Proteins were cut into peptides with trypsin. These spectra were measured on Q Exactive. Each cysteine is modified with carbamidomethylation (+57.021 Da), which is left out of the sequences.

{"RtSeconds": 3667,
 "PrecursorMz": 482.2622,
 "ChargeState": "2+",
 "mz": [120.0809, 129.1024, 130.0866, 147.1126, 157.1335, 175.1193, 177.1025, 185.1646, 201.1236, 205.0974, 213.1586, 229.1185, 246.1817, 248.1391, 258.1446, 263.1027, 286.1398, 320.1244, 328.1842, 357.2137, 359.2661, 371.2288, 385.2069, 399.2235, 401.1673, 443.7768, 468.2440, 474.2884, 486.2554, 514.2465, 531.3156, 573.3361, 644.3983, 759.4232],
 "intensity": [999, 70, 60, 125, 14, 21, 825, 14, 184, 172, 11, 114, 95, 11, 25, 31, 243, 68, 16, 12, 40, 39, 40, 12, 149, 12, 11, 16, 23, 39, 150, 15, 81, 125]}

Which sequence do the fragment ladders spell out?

The precursor is at m/z 482.2622, its charge is 2+, and its neutral mass is 962.510 Da.

y ladder, read from the C-terminal end, beginning with water plus a proton (19.018):
y1 147.1126: +128.0948 = K
y2 246.1817: +99.0691 = V
y3 359.2661: +113.0844 = L/I
y4 474.2884: +115.0223 = D
y5 531.3156: +57.0272 = G
y6 644.3983: +113.0827 = L/I
y7 759.4232: +115.0249 = D
Whole peptide (MH+) minus the last y ion: 204.09 = a mass that would fit F + G

b series, N-terminal end first, starting from the mass of a proton (1.007):
b2 205.0974: +204.0901 = a mass that would fit F + G
b3 320.1244: +115.0270 = D

The steps fix <gap 204.0901>DLGDLVK, where a mass stands for residues that they leave open. I and L are not distinguished.

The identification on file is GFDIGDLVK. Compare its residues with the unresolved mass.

The gap of 204.0901 is GF, calculated 204.090.
Total: 962.507 Da calculated, 962.510 Da from the precursor.

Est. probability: 0.99
Fragment assignments:
m/z 147.11: y1
m/z 246.18: y2
m/z 359.27: y3
m/z 474.29: y4
m/z 531.32: y5
m/z 644.40: y6
m/z 759.42: y7
m/z 205.10: b2
m/z 320.12: b3
m/z 129.10: y1-H2O
m/z 130.09: y1-NH3
m/z 177.10: a2
m/z 185.16: internal LV-CO
m/z 201.12: internal DI-CO
m/z 213.16: internal LV
m/z 229.12: internal DI
m/z 263.10: internal FD
m/z 286.14: internal DIG
m/z 328.18: internal DLV
m/z 385.21: internal GDLV
m/z 399.22: internal IGDL
m/z 401.17: internal DIGD
m/z 120.08: immonium F